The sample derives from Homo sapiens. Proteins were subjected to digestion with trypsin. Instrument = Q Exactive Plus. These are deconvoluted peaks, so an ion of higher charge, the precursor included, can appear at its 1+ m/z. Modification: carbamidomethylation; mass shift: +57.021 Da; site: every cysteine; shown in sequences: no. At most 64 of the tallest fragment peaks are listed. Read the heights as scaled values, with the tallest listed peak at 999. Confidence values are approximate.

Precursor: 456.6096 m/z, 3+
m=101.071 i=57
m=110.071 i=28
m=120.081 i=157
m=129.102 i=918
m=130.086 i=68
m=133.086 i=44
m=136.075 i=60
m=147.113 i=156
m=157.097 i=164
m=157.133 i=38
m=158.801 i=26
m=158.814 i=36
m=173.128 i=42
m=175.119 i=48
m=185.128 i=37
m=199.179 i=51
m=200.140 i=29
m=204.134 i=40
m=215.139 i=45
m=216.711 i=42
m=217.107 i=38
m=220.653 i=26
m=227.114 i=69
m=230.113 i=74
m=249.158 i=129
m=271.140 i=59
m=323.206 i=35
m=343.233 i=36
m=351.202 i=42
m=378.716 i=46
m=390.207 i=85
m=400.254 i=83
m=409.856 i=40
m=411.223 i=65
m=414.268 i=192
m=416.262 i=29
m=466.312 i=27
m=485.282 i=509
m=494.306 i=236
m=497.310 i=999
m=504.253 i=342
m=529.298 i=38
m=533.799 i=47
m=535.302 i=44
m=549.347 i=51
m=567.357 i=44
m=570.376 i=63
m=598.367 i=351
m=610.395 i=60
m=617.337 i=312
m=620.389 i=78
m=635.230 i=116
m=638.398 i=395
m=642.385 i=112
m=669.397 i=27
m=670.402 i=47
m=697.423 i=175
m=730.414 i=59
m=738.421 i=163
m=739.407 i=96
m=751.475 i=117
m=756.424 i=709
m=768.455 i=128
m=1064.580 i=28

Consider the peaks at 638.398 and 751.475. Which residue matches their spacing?
The residue mass of leucine or isoleucine (L/I) is 113.084, which matches the gap of 113.077.

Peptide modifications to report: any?
None to report.

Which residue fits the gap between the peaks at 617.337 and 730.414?
Here the gap is 113.077, a match for leucine or isoleucine (L/I) with its residue mass of 113.084.

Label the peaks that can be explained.
638.398 b6, 504.253 y4, 617.337 y5, 120.081 b2-NH3 2+, 751.475 b7, 390.207 y3, 620.389 b6-H2O, 730.414 y6, 101.071 imm Q, 549.347 b5-H2O, 175.119 y1, 567.357 b5, 466.312 b4

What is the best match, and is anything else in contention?
1. RVPLTALLNQSR: confident

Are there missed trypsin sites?
1 skipped, after R1.

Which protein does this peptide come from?
TRIO and F-actin-binding protein (TRIOBP, Q9H2D6), residues 2043 to 2054.